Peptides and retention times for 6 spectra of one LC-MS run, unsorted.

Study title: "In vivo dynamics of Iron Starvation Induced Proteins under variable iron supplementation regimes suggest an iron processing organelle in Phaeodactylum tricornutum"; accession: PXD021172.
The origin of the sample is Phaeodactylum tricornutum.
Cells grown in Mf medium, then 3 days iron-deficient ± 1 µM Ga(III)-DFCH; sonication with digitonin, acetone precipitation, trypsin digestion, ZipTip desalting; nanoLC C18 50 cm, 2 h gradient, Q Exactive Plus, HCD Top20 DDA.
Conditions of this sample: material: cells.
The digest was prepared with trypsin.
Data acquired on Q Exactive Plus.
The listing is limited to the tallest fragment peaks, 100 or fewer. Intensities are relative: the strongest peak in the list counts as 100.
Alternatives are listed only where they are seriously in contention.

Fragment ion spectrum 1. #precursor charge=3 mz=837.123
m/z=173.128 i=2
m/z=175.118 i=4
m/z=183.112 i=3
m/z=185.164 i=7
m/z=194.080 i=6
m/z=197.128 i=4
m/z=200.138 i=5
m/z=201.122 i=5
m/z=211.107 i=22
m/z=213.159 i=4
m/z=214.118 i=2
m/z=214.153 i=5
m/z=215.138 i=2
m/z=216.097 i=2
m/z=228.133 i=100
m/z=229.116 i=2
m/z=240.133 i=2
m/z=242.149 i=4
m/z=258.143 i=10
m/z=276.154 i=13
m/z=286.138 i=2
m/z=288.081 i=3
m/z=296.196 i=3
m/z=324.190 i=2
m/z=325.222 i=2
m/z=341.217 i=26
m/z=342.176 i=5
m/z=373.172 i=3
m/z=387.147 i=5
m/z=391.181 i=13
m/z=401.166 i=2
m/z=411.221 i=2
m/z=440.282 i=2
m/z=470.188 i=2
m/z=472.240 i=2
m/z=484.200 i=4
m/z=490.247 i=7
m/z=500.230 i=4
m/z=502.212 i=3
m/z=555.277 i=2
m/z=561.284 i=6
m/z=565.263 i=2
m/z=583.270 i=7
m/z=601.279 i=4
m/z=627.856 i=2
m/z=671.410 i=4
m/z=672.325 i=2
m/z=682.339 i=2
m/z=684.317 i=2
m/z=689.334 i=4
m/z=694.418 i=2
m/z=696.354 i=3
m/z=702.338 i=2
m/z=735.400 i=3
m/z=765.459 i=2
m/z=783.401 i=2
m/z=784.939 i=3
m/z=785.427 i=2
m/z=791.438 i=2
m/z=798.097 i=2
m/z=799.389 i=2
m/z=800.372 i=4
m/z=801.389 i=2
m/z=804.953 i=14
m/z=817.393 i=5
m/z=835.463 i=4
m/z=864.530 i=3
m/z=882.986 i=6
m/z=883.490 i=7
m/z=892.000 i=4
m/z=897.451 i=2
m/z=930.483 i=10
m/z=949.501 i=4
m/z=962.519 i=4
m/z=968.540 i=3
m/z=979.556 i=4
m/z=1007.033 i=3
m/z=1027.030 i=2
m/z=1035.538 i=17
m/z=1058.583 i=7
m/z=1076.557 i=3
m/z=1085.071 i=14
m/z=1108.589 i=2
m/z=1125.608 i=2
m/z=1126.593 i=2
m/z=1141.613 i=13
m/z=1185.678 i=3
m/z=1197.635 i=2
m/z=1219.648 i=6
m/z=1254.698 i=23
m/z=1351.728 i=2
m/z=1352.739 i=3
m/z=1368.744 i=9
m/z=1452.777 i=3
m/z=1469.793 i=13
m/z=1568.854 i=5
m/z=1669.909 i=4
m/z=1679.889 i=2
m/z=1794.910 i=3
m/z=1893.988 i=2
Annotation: 173.128 internal-TV-CO | 183.112 internal-TV-H2O | 185.164 internal-IV-CO | 197.128 internal-PV | 200.138 a(2)+ | 201.122 internal-TV | 211.107 b(2)-NH3+ | 213.159 internal-IV | 214.153 internal-QI-CO | 215.138 internal-LT | 216.097 internal-TN | 228.133 b(2)+ | 229.116 internal-DL | 242.149 internal-QI | 258.143 y(2)-H2O+ | 276.154 y(2)+ | 286.138 internal-AVD | 288.081 internal-GDD | 324.190 b(3)-NH3+ | 325.222 internal-PVK | 341.217 b(3)+ | 373.172 y(3)-H2O+ | 387.147 internal-VGDD | 391.181 y(3)+ | 401.166 internal-GDDL | 440.282 b(4)+ | 472.240 y(4)-H2O+ | 490.247 y(4)+ | 561.284 y(5)+ | 627.856 y(11)++ | 672.325 y(6)-NH3+ | 689.334 y(6)+ | 694.418 internal-PVKIQQ | 735.400 y(13)++ | 784.939 y(14)++ | 799.389 y(7)-H2O+ | 800.372 y(7)-NH3+ | 817.393 y(7)+ | 835.463 y(15)++ | 882.986 y(16)-H2O++ | 883.490 y(16)-NH3++ | 892.000 y(16)++ | 930.483 y(8)+ | 949.501 y(17)++ | 1007.033 y(18)++ | 1027.030 y(19)-NH3++ | 1035.538 y(19)++ | 1058.583 y(9)+ | 1076.557 y(20)-NH3++ | 1085.071 y(20)++ | 1108.589 b(21)-H2O++ | 1141.613 b(11)+ | 1254.698 y(11)+ | 1351.728 y(12)-NH3+ | 1352.739 y(12)-NH3+ isotope | 1368.744 y(12)+ | 1452.777 y(13)-NH3+ | 1469.793 y(13)+ | 1568.854 y(14)+ | 1669.909 y(15)+
Ranking:
#1 VQIVGDDLTVTNPVKIQQAVDEK: high
RT (min): 54.0

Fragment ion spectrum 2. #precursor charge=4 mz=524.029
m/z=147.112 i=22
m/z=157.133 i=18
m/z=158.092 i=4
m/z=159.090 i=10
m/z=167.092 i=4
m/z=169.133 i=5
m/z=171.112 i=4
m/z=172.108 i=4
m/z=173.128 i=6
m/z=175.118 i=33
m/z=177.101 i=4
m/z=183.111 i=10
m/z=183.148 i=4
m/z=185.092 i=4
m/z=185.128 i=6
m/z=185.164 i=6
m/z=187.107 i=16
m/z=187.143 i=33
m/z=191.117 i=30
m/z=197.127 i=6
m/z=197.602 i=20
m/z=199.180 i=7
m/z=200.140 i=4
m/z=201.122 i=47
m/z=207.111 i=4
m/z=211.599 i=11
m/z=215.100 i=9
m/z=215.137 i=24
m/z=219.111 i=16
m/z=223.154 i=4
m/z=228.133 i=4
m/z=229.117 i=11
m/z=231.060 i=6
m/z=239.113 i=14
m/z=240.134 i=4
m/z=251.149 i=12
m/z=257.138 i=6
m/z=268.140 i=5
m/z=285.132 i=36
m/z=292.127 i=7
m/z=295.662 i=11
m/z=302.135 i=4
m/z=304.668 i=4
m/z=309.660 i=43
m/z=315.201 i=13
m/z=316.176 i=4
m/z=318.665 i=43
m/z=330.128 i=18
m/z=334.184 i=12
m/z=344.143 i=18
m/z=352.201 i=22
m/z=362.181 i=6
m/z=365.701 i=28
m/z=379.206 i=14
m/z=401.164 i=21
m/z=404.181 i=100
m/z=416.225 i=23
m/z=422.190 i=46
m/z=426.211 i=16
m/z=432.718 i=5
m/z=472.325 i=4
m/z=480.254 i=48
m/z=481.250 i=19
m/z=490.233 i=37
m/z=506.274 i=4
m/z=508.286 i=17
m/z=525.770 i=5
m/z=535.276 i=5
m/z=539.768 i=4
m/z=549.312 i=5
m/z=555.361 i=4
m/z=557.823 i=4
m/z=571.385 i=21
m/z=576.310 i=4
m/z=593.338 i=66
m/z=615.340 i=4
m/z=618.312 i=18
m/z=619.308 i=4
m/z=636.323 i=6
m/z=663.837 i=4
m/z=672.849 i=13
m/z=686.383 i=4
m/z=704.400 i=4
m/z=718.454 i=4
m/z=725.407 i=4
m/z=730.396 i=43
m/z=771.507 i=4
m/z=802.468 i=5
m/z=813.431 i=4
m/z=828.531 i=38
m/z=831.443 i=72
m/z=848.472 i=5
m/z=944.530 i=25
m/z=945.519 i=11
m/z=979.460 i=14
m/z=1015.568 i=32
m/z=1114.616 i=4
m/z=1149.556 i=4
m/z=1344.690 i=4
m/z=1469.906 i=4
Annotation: 157.133 internal-AI-CO | 158.092 y(1)-NH3+ | 171.112 internal-VA | 175.118 y(1)+ | 185.128 internal-AI | 187.107 internal-DV-CO | 187.143 internal-LT-CO | 197.127 internal-LT-H2O | 201.122 internal-LD-CO | 211.599 b(3)++ | 215.100 internal-DV | 215.137 internal-LT | 223.154 internal-HL-CO | 229.117 internal-LD | 231.060 internal-DD | 239.113 internal-TH | 251.149 internal-HL | 257.138 a(2)+ | 268.140 b(4)++ | 285.132 b(2)+ | 309.660 b(5)-H2O++ | 318.665 b(5)++ | 330.128 internal-DDV | 344.143 internal-LDD | 362.181 y(3)-NH3+ | 365.701 y(6)++ | 379.206 y(3)+ | 401.164 internal-DDVA | 404.181 b(3)-H2O+ | 416.225 y(7)++ | 422.190 b(3)+ | 432.718 b(7)++ | 480.254 y(4)+ | 490.233 b(8)++ | 508.286 y(9)++ | 535.276 b(4)+ | 539.768 b(9)++ | 549.312 y(10)-NH3++ | 557.823 y(10)++ | 576.310 y(5)-NH3+ | 593.338 y(5)+ | 615.340 y(11)++ | 618.312 b(5)-H2O+ | 636.323 b(5)+ | 663.837 y(12)-H2O++ | 672.849 y(12)++ | 730.396 y(6)+ | 813.431 y(7)-H2O+ | 831.443 y(7)+ | 944.530 y(8)+ | 979.460 b(8)+ | 1015.568 y(9)+ | 1149.556 b(10)+ | 1344.690 y(12)+
Ranking:
#1 HFHLTLDDVAITHLTFGR: high
RT (min): 57.2

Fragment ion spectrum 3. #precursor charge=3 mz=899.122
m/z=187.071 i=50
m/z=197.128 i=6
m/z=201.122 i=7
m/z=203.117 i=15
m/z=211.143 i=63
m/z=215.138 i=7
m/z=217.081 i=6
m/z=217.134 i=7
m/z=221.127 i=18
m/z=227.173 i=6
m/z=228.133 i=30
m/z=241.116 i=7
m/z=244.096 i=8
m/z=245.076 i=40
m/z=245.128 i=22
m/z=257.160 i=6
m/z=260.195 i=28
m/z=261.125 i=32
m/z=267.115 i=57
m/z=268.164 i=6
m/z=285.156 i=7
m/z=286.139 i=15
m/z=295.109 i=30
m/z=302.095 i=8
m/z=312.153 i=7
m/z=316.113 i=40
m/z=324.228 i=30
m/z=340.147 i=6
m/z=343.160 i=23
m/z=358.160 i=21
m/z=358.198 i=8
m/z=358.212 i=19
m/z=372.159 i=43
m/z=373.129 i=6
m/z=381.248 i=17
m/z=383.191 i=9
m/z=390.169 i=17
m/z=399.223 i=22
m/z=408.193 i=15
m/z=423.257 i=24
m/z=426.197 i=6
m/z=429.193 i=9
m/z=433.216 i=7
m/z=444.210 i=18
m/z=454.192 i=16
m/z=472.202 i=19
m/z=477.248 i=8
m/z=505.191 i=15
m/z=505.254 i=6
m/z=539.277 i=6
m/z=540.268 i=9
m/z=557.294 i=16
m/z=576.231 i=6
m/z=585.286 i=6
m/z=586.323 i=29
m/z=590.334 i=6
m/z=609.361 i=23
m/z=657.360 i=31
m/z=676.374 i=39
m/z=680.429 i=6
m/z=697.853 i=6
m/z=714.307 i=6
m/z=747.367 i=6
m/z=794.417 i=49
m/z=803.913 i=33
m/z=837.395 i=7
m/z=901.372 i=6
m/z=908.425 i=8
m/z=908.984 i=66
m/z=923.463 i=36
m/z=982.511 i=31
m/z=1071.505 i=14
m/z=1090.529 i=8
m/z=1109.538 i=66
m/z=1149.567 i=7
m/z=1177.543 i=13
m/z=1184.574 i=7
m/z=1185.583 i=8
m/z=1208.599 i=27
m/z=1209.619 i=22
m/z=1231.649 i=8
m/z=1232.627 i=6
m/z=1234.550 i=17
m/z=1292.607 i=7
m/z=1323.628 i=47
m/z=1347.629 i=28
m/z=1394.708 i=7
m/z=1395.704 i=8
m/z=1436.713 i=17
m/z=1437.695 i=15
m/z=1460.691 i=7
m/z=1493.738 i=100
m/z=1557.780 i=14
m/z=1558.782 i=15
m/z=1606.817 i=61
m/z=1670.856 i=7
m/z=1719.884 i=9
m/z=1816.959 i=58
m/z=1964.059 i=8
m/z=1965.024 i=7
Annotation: 187.071 internal-AD | 211.143 internal-PI | 217.081 internal-DE-CO | 217.134 internal-FP-CO | 227.173 internal-IL | 228.133 b(3)+ | 245.076 internal-DE | 245.128 internal-FP | 260.195 y(2)+ | 261.125 internal-IM[Oxidation] | 267.115 internal-M[Oxidation]F-CO | 286.139 internal-VAD | 295.109 internal-M[Oxidation]F | 316.113 internal-ADE | 324.228 internal-PIL | 340.147 internal-DEI-H2O | 343.160 b(4)+ | 358.160 internal-DEI | 358.212 internal-FPI | 372.159 internal-EIM[Oxidation]-H2O | 381.248 internal-PILG | 390.169 internal-EIM[Oxidation] | 399.223 internal-LGLD | 408.193 internal-IM[Oxidation]F | 423.257 y(3)+ | 444.210 a(5)+ | 454.192 b(5)-H2O+ | 472.202 b(5)+ | 505.191 internal-DEIM[Oxidation] | 557.294 a(6)+ | 585.286 b(6)+ | 586.323 y(4)+ | 609.361 internal-PILGLD | 657.360 y(5)+ | 714.307 b(7)-H2O+ | 747.367 y(12)++ | 794.417 y(6)+ | 803.913 y(13)++ | 908.984 y(15)++ | 923.463 y(7)+ | 982.511 y(16)++ | 1071.505 b(10)-H2O+ | 1109.538 y(8)+ | 1208.599 y(9)+ | 1323.628 y(10)+ | 1436.713 y(11)+ | 1493.738 y(12)+ | 1606.817 y(13)+ | 1719.884 y(14)+ | 1816.959 y(15)+
Ranking:
#1 GVADEIM[Oxidation]FPILGLDVWEHAYYLK: high
RT (min): 90.3

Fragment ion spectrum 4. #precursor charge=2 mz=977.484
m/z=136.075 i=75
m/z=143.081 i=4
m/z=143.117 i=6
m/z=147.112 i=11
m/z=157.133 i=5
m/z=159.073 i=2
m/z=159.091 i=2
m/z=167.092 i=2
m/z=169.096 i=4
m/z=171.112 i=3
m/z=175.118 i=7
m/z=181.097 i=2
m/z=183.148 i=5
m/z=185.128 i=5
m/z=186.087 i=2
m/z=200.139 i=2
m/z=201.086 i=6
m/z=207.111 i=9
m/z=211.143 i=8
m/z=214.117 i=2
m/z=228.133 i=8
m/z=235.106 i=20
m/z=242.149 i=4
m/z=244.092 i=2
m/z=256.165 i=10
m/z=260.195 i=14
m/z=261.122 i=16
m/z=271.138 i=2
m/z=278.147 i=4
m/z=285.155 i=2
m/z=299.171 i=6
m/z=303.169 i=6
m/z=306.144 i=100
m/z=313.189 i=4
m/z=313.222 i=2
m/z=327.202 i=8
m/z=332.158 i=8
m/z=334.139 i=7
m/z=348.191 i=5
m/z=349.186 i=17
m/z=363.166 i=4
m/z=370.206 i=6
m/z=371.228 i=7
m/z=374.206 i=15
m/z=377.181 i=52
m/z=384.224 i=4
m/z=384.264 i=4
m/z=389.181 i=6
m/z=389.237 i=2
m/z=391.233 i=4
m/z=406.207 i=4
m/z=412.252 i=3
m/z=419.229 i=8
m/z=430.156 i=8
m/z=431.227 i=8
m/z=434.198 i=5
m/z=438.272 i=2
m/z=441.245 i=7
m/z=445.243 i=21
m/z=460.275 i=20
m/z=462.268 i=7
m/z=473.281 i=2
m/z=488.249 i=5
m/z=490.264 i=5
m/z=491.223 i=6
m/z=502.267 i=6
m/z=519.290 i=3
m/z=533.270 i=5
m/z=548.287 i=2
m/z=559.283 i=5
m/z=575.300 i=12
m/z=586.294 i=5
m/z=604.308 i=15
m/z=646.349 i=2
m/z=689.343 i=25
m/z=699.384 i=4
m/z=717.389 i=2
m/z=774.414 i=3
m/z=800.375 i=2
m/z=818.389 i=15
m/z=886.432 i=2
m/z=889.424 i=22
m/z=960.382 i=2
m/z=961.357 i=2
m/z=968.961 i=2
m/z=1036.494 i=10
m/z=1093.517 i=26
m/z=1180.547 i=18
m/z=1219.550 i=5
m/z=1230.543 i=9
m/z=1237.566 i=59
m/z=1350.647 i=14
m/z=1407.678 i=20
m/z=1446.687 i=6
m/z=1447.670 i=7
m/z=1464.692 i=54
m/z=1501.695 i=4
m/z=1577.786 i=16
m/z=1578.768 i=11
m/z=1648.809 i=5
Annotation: 136.075 imm. Y | 143.081 b(2)+ | 143.117 internal-LG-CO | 147.112 y(1)+ | 157.133 internal-AL-CO | 171.112 internal-LG | 185.128 internal-AL | 201.086 internal-AE | 207.111 internal-AY-CO | 228.133 internal-LGG | 235.106 internal-AY | 242.149 internal-ALG | 244.092 internal-EN | 260.195 y(2)+ | 278.147 a(3)+ | 285.155 internal-GGLG | 299.171 internal-ALGG | 306.144 b(3)+ | 348.191 internal-YAL | 349.186 a(4)+ | 363.166 internal-SGFA | 371.228 y(3)-H2O+ | 377.181 b(4)+ | 389.237 y(3)+ | 419.229 internal-AYAL | 430.156 internal-AEND | 460.275 y(4)+ | 462.268 a(5)+ | 490.264 b(5)+ | 575.300 y(5)+ | 586.294 b(7)-H2O+ | 604.308 b(7)+ | 689.343 y(6)+ | 699.384 b(8)-H2O+ | 717.389 b(8)+ | 774.414 b(9)+ | 800.375 y(7)-H2O+ | 818.389 y(7)+ | 889.424 y(8)+ | 968.961 prec-NH3++ | 1036.494 y(9)+ | 1093.517 y(10)+ | 1180.547 y(11)+ | 1219.550 y(12)-H2O+ | 1237.566 y(12)+ | 1350.647 y(13)+ | 1407.678 y(14)+ | 1446.687 y(15)-H2O+ | 1447.670 y(15)-NH3+ | 1464.692 y(15)+ | 1577.786 y(16)+ | 1648.809 y(17)+
Ranking:
#1 AAYALGGLGSGFAENDAELK: high
RT (min): 58.0

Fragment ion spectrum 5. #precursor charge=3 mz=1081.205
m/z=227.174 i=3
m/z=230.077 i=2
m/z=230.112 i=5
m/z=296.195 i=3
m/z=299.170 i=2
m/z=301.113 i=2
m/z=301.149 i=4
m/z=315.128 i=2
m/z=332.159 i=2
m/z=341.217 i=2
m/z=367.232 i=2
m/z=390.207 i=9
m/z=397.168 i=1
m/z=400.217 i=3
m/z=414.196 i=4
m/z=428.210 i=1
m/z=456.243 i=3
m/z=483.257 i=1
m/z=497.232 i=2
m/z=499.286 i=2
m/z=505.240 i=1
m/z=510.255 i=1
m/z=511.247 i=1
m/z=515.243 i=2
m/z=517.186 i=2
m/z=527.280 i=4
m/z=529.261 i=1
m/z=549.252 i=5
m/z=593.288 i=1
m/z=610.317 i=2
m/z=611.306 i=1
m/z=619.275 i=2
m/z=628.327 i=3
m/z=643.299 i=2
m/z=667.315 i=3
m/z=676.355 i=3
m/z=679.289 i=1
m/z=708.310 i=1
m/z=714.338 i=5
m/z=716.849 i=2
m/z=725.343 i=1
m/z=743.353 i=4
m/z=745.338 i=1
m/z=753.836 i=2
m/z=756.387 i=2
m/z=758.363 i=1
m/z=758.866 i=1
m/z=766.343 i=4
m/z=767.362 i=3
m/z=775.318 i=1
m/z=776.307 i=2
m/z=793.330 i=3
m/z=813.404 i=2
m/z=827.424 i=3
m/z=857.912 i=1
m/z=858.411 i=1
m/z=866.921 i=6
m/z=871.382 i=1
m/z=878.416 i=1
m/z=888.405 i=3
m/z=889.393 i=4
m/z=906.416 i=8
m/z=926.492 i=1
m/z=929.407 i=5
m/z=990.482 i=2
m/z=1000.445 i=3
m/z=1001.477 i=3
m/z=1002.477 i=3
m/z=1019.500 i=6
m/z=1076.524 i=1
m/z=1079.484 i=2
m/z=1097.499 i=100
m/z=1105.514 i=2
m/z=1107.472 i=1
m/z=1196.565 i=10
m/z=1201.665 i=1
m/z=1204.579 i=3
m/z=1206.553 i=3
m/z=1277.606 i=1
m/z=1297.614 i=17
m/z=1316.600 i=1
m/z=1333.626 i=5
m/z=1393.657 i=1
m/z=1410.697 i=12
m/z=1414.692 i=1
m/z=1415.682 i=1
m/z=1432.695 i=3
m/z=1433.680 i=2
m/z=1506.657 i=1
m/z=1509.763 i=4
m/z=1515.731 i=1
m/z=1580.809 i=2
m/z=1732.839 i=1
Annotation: 227.174 b(2)+ | 230.077 internal-ND | 230.112 internal-TQ | 299.170 internal-LGQ | 301.113 internal-NDA | 301.149 internal-TQA | 315.128 internal-GQE | 332.159 internal-PAY | 341.217 b(3)+ | 390.207 y(3)+ | 400.217 internal-VTQA | 414.196 internal-INDA | 428.210 internal-LGQE | 456.243 b(4)+ | 499.286 a(5)+ | 510.255 b(5)-NH3+ | 527.280 b(5)+ | 549.252 y(9)++ | 610.317 b(6)-H2O+ | 611.306 b(6)-NH3+ | 619.275 y(5)+ | 628.327 b(6)+ | 725.343 b(7)-H2O+ | 743.353 b(7)+ | 766.343 y(6)+ | 878.416 a(8)+ | 888.405 b(8)-H2O+ | 889.393 b(8)-NH3+ | 906.416 b(8)+ | 929.407 y(7)+ | 1000.445 y(8)+ | 1002.477 b(9)-NH3+ | 1019.500 b(9)+ | 1076.524 b(10)+ | 1079.484 y(9)-H2O+ | 1097.499 y(9)+ | 1196.565 y(10)+ | 1204.579 b(11)+ | 1297.614 y(11)+ | 1316.600 b(12)-NH3+ | 1333.626 b(12)+ | 1393.657 y(12)-NH3+ | 1410.697 y(12)+ | 1432.695 b(13)+ | 1509.763 y(13)+ | 1515.731 b(14)-H2O+ | 1580.809 y(14)+ | 1732.839 b(16)+
Ranking:
#1 LINDATDYLGQEVTQAVITVPAYFNDSQR: high
RT (min): 89.0

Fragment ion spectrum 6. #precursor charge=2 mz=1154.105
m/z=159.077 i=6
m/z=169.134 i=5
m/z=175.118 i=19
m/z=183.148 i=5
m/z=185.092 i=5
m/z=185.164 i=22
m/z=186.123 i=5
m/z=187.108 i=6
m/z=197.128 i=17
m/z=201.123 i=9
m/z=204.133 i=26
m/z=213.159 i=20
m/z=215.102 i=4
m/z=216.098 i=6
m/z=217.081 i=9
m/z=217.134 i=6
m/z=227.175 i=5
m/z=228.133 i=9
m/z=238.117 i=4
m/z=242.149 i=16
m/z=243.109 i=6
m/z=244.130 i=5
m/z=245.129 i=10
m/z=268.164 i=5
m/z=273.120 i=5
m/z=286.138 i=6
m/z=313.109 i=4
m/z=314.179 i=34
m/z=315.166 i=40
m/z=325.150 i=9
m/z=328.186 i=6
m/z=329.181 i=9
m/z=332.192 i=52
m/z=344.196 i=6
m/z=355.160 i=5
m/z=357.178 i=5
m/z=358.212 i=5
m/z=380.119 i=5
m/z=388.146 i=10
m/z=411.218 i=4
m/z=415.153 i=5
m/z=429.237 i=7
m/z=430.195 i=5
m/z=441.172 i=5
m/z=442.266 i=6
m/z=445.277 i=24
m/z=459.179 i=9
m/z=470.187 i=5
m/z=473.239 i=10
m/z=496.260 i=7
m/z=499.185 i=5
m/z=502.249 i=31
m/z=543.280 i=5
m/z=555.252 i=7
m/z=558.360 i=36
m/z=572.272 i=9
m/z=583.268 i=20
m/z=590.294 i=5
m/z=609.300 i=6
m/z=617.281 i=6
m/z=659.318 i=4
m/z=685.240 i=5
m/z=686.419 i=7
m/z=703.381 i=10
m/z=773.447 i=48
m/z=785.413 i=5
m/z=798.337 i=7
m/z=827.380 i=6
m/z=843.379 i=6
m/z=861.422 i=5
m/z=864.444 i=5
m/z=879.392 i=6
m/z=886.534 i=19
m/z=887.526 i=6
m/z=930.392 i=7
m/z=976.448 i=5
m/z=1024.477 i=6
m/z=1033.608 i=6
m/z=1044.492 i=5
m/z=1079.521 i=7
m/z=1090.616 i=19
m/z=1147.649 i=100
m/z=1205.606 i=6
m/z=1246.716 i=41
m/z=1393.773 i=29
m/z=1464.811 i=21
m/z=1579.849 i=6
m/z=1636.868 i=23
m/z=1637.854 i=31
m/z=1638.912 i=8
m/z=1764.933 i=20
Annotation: 185.164 a(2)+ | 186.123 y(2)-H2O+ | 187.108 y(2)-NH3+ | 201.123 internal-LS | 204.133 y(2)+ | 213.159 b(2)+ | 215.102 internal-VD | 216.098 internal-TN | 217.081 internal-DT | 227.175 internal-LI | 242.149 internal-QL | 243.109 internal-NGA | 273.120 internal-TNG | 314.179 y(3)-H2O+ | 315.166 y(3)-NH3+ | 328.186 b(3)+ | 329.181 internal-LSQ | 332.192 y(3)+ | 388.146 internal-DTNG | 411.218 b(4)-H2O+ | 429.237 b(4)+ | 430.195 internal-VDTN | 442.266 internal-LSQL | 445.277 y(4)+ | 543.280 b(5)+ | 558.360 y(5)+ | 583.268 b(6)-NH3+ | 686.419 y(6)+ | 773.447 y(7)+ | 843.379 b(9)+ | 886.534 y(8)+ | 1033.608 y(9)+ | 1090.616 y(10)+ | 1147.649 y(11)+ | 1246.716 y(12)+ | 1393.773 y(13)+ | 1464.811 y(14)+ | 1579.849 y(15)+ | 1636.868 y(16)+ | 1764.933 y(18)+
Ranking:
#1 LVDTNGAGDAFVGGFLSQLIQGK: high
RT (min): 89.6